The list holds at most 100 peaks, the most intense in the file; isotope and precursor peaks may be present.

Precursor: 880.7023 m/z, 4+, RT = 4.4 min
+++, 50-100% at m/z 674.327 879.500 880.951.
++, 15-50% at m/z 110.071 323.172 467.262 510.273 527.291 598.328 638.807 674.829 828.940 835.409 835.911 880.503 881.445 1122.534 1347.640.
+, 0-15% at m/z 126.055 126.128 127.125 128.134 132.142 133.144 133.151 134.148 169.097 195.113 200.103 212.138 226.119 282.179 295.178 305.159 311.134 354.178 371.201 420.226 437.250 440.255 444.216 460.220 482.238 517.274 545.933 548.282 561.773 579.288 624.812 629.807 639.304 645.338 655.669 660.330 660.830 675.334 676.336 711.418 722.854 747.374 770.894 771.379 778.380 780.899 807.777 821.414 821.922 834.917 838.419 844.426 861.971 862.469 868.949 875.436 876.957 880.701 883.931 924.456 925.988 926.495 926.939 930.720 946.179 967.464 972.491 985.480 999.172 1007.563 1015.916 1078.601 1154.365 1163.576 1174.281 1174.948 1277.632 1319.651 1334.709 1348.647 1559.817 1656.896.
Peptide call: [+304.2071]-YSEATEHPGAPPQPPPPQQQAQPALAPPSAR
How sure: 99%
Modified residues: a TMTpro tag on the N-terminus | Elemental formula: C150[13C]7H240N42[15N]2O48 | Calculated mass: 3518.7867 Da | Error: -1.9 ppm | Species: Homo sapiens | Order not fixed by the main ion series: Y1-E6, P8-G9, P17-Q18, P23-A24, P27-R31
Ion assignments: {"527.291": "y(5)", "598.328": "y(6)", "711.418": "y(7)", "440.255": "y(9)^2", "1007.563": "y(10)", "1078.601": "y(11)", "1334.709": "y(13)", "1559.817": "y(15)", "1656.896": "y(16)", "828.940": "y(16)^2", "925.988": "y(18)^2", "985.480": "b(6)", "1122.534": "b(7)", "561.773": "b(7)^2", "638.807": "b(9)^2", "1347.640": "b(10)", "674.327": "b(10)^2", "722.854": "b(11)^2", "771.379": "b(12)^2", "835.409": "b(13)^2", "883.931": "b(14)^2", "510.273": "y(5)-NH3", "868.949": "y(17)-NH3^2", "838.419": "b(5)-H2O", "967.464": "b(6)-H2O", "629.807": "b(9)-H2O^2", "875.436": "b(14)-NH3^2", "972.491": "b(16)-NH3^2", "1319.651": "a(10)", "880.701": "parent^4", "169.097": "internal AP", "195.113": "internal PP", "200.103": "internal QA", "226.119": "internal PQ", "282.179": "internal PAL", "323.172": "internal PPQ", "354.178": "internal PQQ", "420.226": "internal PPQP", "517.274": "internal PPQPP", "548.282": "internal PPPQQ", "579.288": "internal PPQQQ", "676.336": "internal PPPQQQ", "110.071": "H immonium", "126.128": "reporter", "127.125": "reporter", "128.134": "reporter", "132.142": "reporter", "133.144": "reporter", "133.151": "reporter", "134.148": "reporter", "639.304": "b(9)^2+i", "674.829": "b(10)^2+i", "675.334": "b(10)^2+2i", "835.911": "b(13)^2+i", "926.495": "y(18)^2+i", "1348.647": "b(10)+i"}

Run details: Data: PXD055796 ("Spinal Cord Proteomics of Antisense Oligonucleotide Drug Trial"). Taxonomy: Homo sapiens. Recorded for this sample: run type: fraction series; material: spinal cord tissue; extract: high-pH reversed-phase peptide fraction; fraction: 58. The protease here was trypsin. How were the spectra acquired? On Orbitrap Astral, using HCD.